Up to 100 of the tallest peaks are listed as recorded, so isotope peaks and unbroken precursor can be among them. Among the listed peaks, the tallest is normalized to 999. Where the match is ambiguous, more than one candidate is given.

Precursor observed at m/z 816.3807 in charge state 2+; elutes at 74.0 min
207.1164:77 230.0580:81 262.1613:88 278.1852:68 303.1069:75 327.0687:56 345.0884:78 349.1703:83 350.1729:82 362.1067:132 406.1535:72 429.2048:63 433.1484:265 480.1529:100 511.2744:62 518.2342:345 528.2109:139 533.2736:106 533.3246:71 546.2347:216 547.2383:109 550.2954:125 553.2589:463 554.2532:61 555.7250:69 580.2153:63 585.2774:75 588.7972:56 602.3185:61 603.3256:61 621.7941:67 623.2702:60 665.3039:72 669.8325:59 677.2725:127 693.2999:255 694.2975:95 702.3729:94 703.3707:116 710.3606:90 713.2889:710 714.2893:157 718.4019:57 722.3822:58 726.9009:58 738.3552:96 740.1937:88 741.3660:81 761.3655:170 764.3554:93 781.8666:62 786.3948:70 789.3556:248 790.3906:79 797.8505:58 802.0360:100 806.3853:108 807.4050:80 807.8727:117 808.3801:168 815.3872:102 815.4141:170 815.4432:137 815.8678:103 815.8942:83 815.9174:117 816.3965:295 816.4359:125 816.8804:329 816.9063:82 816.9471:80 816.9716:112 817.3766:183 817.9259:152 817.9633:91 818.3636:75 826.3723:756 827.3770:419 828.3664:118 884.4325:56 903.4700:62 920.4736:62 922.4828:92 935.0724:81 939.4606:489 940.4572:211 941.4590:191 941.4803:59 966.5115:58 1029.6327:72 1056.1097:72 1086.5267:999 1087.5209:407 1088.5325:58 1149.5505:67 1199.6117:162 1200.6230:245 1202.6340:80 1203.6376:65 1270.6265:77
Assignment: C(cam)SNALFIIC(cam)GFDSK
Posterior probability: 99%
Alternative assignments: -
Mods: carbamidomethylation on C1 and carbamidomethylation on C9; Calculated mass: 1630.7483 Da; Precursor error: -0.9 ppm; Explained intensity: 52%; Source protein: Gastric triacylglycerol lipase (LIPF, P07098); Location: 255-268; Observed mass: 1630.747 Da; Specificity: one end was not made by the enzyme; Stretches of unproven order: C1-N3, G10-F11, D12-K14
Peak annotations:
ion	m/z
b2-H2O	230.06
b3-NH3	345.09
y3	349.17
b3	362.11
b4	433.15
int(C(cam)GFD)	480.15
a5	518.23
b5	546.23
b5 isotope	547.24
y5	553.26
a6	665.30
b6	693.30
b6 isotope	694.30
y6	713.29
y6 isotope	714.29
b7-NH3	789.36
b7	806.39
p-NH3++	807.87
p-NH3++ isotope	808.38
y7	826.37
y7 isotope	827.38
y8	939.46
y8 isotope	940.46
y8 2nd isotope	941.46
y9	1086.53
y9 isotope	1087.52
y9 2nd isotope	1088.53
y10	1199.61

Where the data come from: Source organism: Homo sapiens. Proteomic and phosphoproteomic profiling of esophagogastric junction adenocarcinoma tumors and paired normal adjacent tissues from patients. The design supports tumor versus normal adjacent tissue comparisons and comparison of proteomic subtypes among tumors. Proteins were proteolysed with trypsin. Acquired on autoflex.